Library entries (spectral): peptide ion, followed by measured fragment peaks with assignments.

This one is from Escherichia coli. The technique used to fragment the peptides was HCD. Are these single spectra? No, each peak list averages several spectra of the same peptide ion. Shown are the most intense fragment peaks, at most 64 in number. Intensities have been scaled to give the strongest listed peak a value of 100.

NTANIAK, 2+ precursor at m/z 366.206
mz 101.07 intensity 9
mz 110.07 intensity 95
mz 112.09 intensity 14
mz 120.08 intensity 14
mz 129.07 intensity 10
mz 129.10 intensity 88 [y1-H2O]
mz 130.09 intensity 55 [y1-NH3]
mz 131.08 intensity 10
mz 136.08 intensity 18
mz 143.08 intensity 17
mz 143.12 intensity 24
mz 147.11 intensity 100 [y1]
mz 155.08 intensity 17
mz 157.13 intensity 67
mz 158.09 intensity 12
mz 169.13 intensity 29
mz 171.08 intensity 18
mz 173.09 intensity 9
mz 175.12 intensity 63
mz 183.08 intensity 12
mz 183.11 intensity 15
mz 185.13 intensity 14
mz 185.17 intensity 12
mz 186.09 intensity 24
mz 188.10 intensity 24 [a2]
mz 191.12 intensity 10
mz 200.10 intensity 10
mz 200.14 intensity 24 [y2-H2O]
mz 201.12 intensity 9 [y2-NH3]
mz 209.06 intensity 15
mz 209.14 intensity 8
mz 216.10 intensity 16 [b2]
mz 216.50 intensity 40
mz 218.15 intensity 74 [y2]
mz 228.13 intensity 9
mz 240.13 intensity 13
mz 249.13 intensity 14
mz 254.87 intensity 13
mz 258.15 intensity 16
mz 267.11 intensity 10
mz 287.14 intensity 9 [b3]
mz 289.19 intensity 13
mz 297.12 intensity 13
mz 312.18 intensity 9
mz 331.23 intensity 16 [y3]
mz 334.69 intensity 18
mz 336.71 intensity 21
mz 360.20 intensity 9
mz 409.23 intensity 8
mz 410.20 intensity 11
mz 428.25 intensity 11 [y4-NH3]
mz 434.68 intensity 9
mz 445.28 intensity 24 [y4]
mz 471.27 intensity 11
mz 516.32 intensity 40 [y5]
mz 518.27 intensity 9
mz 534.26 intensity 20
mz 546.29 intensity 23
mz 562.29 intensity 9
mz 627.35 intensity 12
mz 632.34 intensity 10
mz 633.33 intensity 14
mz 661.35 intensity 12
mz 708.37 intensity 32
ID confidence: very high, 99%

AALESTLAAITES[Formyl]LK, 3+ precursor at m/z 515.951
mz 115.09 intensity 16 [a2]
mz 120.08 intensity 7
mz 129.10 intensity 9 [y1-H2O]
mz 130.09 intensity 5 [y1-NH3]
mz 143.08 intensity 17 [b2]
mz 147.11 intensity 10 [y1]
mz 156.08 intensity 15
mz 157.13 intensity 21
mz 175.12 intensity 11
mz 183.15 intensity 5
mz 187.14 intensity 6
mz 211.14 intensity 9
mz 231.10 intensity 6 [int(TE)]
mz 243.13 intensity 13 [int(LE)]
mz 248.14 intensity 8
mz 260.20 intensity 6 [y2]
mz 284.17 intensity 8
mz 297.12 intensity 5
mz 300.12 intensity 14
mz 313.15 intensity 5
mz 314.17 intensity 7 [int(ALE)]
mz 324.19 intensity 6
mz 339.20 intensity 6
mz 346.12 intensity 8 [int(TES[Formyl])]
mz 370.16 intensity 6
mz 375.23 intensity 9
mz 385.21 intensity 17 [b4]
mz 404.22 intensity 5
mz 413.20 intensity 14
mz 426.23 intensity 8
mz 444.25 intensity 6
mz 466.23 intensity 5
mz 474.27 intensity 6
mz 484.24 intensity 8
mz 486.26 intensity 6 [y4-H2O]
mz 488.28 intensity 9
mz 504.27 intensity 20 [y4]
mz 509.35 intensity 6
mz 510.27 intensity 7
mz 510.34 intensity 6
mz 532.29 intensity 6
mz 537.27 intensity 11
mz 540.26 intensity 7
mz 555.28 intensity 15 [b6-H2O]
mz 559.31 intensity 8
mz 574.29 intensity 5
mz 603.32 intensity 6
mz 605.31 intensity 100 [y5]
mz 623.43 intensity 6
mz 635.35 intensity 7
mz 650.35 intensity 7
mz 660.34 intensity 31
mz 668.36 intensity 11 [b7-H2O]
mz 694.46 intensity 11
mz 706.39 intensity 7
mz 718.40 intensity 48 [y6]
mz 721.40 intensity 7
mz 739.40 intensity 6 [b8-H2O]
mz 757.41 intensity 5 [b8]
mz 789.44 intensity 50 [y7]
mz 807.55 intensity 8
mz 846.42 intensity 12
mz 860.47 intensity 36 [y8]
mz 1161.64 intensity 5 [y11]
ID confidence: very high, 99%